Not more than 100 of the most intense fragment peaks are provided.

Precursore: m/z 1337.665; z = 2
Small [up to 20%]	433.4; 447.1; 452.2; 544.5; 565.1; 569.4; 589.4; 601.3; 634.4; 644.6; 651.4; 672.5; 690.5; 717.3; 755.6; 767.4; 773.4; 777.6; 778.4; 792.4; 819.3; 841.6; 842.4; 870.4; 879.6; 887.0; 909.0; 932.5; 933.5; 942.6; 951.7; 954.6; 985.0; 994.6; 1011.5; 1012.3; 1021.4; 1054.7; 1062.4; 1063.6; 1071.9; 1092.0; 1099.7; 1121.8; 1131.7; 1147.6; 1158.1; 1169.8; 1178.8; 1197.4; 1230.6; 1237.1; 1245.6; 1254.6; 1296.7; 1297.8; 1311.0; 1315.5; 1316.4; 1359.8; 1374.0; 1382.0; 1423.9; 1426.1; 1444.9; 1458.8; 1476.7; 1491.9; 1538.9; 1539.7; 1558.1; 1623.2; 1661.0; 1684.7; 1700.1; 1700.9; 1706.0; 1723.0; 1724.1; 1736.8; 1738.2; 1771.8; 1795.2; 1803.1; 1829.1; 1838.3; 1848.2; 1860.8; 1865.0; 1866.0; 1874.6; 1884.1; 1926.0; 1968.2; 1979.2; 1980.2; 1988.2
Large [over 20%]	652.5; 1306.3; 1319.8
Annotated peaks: 634.4 is y5-H2O, 644.6 is b5, 652.5 is y5, 767.4 is y6, 773.4 is b6, 933.5 is y8-H2O, 951.7 is y8 or y16^2, 1230.6 is b10, 1245.6 is b21^2, 1297.8 is y11-H2O, 1315.5 is y11, 1316.4 is y11 M+1, 1359.8 is b11, 1444.9 is y12, 1458.8 is b12, 1706.0 is b14-H2O, 1724.1 is b14, 1803.1 is b15-H2O, 1884.1 is y16-H2O
Hits: {"MTFK(+8.01)QEENTIEVVR(+10.01)PSDSK(+8.01)EDR(+10.01)": 0.99}
Mods: a heavy SILAC label on K4, a heavy SILAC label on R14, a heavy SILAC label on K19 and a heavy SILAC label on R22
Chemical formula: C86[13C]24H180N20[15N]12O41S
Calculated monoisotopic mass: 2673.3154 Da
Share of listed intensity explained: 30%
Protein match: Large ribosomal subunit protein uL6 (rplF, A6QJ77)
Measured neutral mass: 2673.315 Da
Order taken from the database: M1-Q5, E7-I10, V13-R14, P15-S16, S18-D21

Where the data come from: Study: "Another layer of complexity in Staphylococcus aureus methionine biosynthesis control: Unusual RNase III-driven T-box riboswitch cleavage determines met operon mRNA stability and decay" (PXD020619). The sample was taken from Staphylococcus aureus subsp. aureus str. Newman. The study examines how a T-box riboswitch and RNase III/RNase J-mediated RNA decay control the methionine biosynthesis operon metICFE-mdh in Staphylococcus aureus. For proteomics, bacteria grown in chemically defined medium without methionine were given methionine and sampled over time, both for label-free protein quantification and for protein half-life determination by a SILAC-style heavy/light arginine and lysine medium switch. Recorded for this sample: strain: Newman; material: cells; medium: chemically defined medium without methionine; treatment: methionine addition after methionine deprivation; dose: 10 mM methionine. Peptides were generated by digestion with trypsin. The fragment scans are low resolution (about ±0.5 m/z).